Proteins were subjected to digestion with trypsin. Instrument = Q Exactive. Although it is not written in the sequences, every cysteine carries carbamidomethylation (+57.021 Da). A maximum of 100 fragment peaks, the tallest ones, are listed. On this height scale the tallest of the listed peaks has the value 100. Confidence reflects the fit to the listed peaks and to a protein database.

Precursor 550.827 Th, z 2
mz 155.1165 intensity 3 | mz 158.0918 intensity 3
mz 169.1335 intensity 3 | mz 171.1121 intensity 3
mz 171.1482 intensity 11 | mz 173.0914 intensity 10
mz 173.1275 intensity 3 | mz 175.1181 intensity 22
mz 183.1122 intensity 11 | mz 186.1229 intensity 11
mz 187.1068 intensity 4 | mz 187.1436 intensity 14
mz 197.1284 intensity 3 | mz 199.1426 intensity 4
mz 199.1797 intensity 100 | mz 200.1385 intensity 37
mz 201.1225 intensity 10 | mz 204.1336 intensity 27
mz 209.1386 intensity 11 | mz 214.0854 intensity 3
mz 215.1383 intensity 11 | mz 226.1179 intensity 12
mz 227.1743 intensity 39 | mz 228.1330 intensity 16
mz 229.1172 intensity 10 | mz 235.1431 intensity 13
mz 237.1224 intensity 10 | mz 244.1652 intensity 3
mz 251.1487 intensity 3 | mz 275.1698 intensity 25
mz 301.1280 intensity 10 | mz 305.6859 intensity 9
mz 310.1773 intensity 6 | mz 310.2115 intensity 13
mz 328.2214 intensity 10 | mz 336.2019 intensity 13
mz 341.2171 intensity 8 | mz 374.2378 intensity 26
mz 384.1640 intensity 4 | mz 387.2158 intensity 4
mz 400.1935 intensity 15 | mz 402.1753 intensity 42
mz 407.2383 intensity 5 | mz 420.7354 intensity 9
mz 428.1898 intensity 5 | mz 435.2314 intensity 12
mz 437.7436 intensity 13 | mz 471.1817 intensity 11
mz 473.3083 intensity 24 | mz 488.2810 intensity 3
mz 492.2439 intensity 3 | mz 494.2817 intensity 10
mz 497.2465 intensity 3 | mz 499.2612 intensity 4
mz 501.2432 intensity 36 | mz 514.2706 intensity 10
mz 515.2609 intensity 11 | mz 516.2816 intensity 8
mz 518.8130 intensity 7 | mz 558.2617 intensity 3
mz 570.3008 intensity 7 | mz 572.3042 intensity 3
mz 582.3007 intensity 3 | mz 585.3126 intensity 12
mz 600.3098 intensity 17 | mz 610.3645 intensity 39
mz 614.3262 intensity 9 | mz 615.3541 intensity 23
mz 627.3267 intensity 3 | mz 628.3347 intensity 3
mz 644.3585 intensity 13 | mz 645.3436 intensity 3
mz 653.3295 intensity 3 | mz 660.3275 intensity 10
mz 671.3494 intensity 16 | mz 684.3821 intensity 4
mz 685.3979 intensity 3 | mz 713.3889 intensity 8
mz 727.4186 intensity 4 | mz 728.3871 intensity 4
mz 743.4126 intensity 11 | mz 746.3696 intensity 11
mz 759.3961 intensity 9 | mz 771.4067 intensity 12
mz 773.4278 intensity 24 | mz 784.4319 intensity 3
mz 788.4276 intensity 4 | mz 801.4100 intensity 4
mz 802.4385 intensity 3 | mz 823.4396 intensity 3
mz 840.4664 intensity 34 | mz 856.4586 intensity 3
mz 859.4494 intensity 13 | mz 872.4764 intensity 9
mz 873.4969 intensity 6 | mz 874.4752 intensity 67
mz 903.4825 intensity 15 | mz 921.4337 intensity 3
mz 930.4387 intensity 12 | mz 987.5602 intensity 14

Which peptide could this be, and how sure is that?
ILTYHVVAGK
Probability: 99%

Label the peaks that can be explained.
y2-18 = 186.1229, y2-17 = 187.1068, a2 = 199.1797, y2 = 204.1336, b2 = 227.1743, internal-VAG = 228.1330, y3 = 275.1698, y6^2 = 305.6859, b3-18 = 310.2115, b3 = 328.2214, internal-HVV = 336.2019, y4 = 374.2378, internal-TYH-18 = 384.1640, y7^2 = 387.2158, internal-YHV = 400.1935, internal-TYH = 402.1753, internal-HVVA = 407.2383, y8^2 = 437.7436, y5 = 473.3083, y9^2 = 494.2817, internal-YHVV = 499.2612, internal-TYHV = 501.2432, internal-LTYH = 515.2609, y6 = 610.3645, y7 = 773.4278, y8-18 = 856.4586, y8 = 874.4752, y9 = 987.5602